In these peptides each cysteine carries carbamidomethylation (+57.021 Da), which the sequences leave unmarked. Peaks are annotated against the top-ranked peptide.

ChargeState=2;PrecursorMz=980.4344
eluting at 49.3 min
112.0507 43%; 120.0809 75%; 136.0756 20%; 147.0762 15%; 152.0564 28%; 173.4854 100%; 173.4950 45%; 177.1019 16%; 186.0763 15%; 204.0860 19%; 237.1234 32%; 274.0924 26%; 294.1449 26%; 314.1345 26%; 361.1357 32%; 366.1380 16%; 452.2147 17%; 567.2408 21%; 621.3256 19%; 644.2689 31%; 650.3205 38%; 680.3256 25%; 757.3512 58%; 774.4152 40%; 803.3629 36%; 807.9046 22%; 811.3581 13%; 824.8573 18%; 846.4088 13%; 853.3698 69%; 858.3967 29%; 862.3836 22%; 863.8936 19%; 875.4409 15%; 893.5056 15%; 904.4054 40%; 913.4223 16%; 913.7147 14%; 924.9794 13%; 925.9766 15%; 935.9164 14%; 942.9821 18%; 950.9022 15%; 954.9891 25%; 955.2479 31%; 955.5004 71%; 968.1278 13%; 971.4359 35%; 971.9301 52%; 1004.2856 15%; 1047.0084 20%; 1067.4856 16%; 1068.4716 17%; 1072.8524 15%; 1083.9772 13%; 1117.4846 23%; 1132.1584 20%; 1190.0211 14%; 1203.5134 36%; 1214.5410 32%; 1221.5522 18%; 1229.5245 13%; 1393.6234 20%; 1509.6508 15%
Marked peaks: y2 (237.1234), y3 (294.1449), y5 (452.2147), y6 (567.2408), y7 (680.3256), y12 (1203.5134), b4 (361.1357), b6 (644.2689), b7 (757.3512), b8 (858.3967), b11 (1117.4846), b13 (1393.6234), p-H2O++ (971.4359), p-NH3++ (971.9301), imm F (120.0809), imm Y (136.0756)
Suggested sequence: STGDPWLTDGSYLDGTGFA (confidence 99%)
Elemental formula: C87H122N20O32
Calculated mass: 1958.8534 Da
Mass error: +0.4 ppm
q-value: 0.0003
Taxon: Homo sapiens
Measured neutral mass: 1958.854 Da
Specificity: one end was not made by the enzyme

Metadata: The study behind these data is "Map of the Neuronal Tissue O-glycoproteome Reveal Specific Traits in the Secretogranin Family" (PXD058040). Source organism: Homo sapiens. Enzymatic digestion was performed using trypsin. MS2 spectra: HCD, acquired on Orbitrap Fusion.